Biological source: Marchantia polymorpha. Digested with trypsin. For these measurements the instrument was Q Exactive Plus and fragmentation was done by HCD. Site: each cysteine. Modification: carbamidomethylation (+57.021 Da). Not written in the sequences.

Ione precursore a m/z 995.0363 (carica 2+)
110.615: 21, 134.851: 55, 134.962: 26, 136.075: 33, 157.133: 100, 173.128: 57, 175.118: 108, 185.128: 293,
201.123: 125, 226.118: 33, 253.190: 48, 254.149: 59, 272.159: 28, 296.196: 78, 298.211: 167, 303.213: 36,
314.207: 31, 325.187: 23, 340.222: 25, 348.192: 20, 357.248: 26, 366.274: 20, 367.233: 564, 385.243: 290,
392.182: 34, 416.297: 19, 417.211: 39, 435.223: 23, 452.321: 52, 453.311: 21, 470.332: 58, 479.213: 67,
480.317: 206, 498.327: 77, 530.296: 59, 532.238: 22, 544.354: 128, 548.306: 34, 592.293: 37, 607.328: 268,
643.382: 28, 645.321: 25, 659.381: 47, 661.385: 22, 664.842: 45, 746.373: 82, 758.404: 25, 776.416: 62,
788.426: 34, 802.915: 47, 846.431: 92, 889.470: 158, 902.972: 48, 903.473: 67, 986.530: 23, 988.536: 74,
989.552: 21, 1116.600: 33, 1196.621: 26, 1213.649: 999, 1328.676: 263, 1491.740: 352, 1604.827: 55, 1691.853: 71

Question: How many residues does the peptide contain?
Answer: A total of 17 residues.

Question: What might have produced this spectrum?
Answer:
1) ALLSIYDPQVTEDQIKR, 99%

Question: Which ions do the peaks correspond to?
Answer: y1 at 175.118, y2 at 303.213, y3 at 416.297, y4 at 544.354, y5 at 659.381, y6 at 788.426, y7 at 889.470, y8 at 988.536, y9 at 1116.600, y10 at 1213.649, y10++ at 607.328, y11 at 1328.676, y11++ at 664.842, y12 at 1491.740, y12++ at 746.373, y13 at 1604.827, y13++ at 802.915, y14 at 1691.853, y14++ at 846.431, y15++ at 902.972, b2 at 185.128, b3 at 298.211, b4 at 385.243, b5 at 498.327, b6 at 661.385, b7 at 776.416, y10-NH3 at 1196.621, b4-H2O at 367.233, b5-H2O at 480.317, b6-H2O at 643.382, b7-H2O at 758.404, a2 at 157.133, a4 at 357.248, a5 at 470.332, int(LS-CO) at 173.128, int(LS) at 201.123, int(PQ) at 226.118, int(LLS-H2O) at 296.196, int(LLS) at 314.207, int(PQV) at 325.187, int(IYD) at 392.182, int(SIYD) at 479.213, immonium Y at 136.075, y15++ 13C at 903.473